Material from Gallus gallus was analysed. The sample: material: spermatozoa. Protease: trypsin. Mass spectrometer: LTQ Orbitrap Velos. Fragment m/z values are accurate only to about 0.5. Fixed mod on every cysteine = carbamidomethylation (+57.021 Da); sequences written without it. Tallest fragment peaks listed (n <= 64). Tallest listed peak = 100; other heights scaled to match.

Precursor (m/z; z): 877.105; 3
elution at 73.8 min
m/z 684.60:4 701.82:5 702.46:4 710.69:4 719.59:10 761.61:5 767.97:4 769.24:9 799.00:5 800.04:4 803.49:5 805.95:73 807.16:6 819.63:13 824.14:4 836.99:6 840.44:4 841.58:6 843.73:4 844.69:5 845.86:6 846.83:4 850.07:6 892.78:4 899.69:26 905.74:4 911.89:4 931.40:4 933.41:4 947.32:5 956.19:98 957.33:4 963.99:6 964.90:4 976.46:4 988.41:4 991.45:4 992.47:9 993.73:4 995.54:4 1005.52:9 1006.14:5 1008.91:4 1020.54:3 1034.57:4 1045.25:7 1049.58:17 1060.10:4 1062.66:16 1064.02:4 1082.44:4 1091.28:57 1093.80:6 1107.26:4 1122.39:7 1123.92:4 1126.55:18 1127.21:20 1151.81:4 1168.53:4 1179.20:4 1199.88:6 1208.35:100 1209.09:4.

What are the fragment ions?
ion	m/z
y8	905.74
y13(2+)	769.24
y14(2+) +T	819.63
y15(2+) +C	899.69
y16(2+) +L	956.19
y17(2+) +V	1005.52
y18(2+) +N	1062.66
y19(2+) +G	1091.28
y21(2+) +YA	1208.35
y21(3+)	805.95
b9	992.47
b10 +T	1093.80
b7 or y12(2+)	719.59

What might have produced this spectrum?
TIYAGNVLCTVQCDEAVKVFSVR
Confidence: confident, 99%

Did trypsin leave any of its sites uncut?
1 missed, following K18.

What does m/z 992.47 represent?
The signal at m/z 992.47 corresponds to b9, namely the first 9 residues (TIYAGNVLC), charge 1+.

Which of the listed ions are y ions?
y8, y13, y14, y15, y16, y17, y18, y19 and y21.

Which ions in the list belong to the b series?
b9 and b10.